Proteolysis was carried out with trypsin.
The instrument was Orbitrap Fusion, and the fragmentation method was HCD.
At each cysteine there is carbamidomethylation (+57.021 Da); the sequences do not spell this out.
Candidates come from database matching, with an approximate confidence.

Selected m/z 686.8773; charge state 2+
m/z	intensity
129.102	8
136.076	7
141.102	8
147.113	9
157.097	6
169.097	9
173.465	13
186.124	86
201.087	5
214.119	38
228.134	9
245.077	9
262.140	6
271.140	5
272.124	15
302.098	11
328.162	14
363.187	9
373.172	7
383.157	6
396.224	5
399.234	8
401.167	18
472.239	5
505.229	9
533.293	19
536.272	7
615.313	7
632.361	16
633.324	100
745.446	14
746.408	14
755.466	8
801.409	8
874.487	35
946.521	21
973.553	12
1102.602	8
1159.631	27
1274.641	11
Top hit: NVGGVTVLPPYEK
Assignment confidence: 0.99
Modifications: none
Chemical formula: C63H101N15O19
Monoisotopic mass: 1371.7398 Da
Precursor error: +0.2 ppm
Intensity explained: 55%
Cleavages seen: 8 of 12
Order not shown by the fragments: N1-V2, T6-V7, P10-E12
Matched peaks: 129.102 = y(1)-H2O, 136.076 = Imm-Y, 147.113 = y(1), 157.097 = internal-VG, 186.124 = a(2), 214.119 = b(2), 271.140 = b(3), 328.162 = b(4), 536.272 = y(4), 615.313 = y(5)-H2O, 633.324 = y(5), 746.408 = y(6), 946.521 = y(8), 1159.631 = y(11)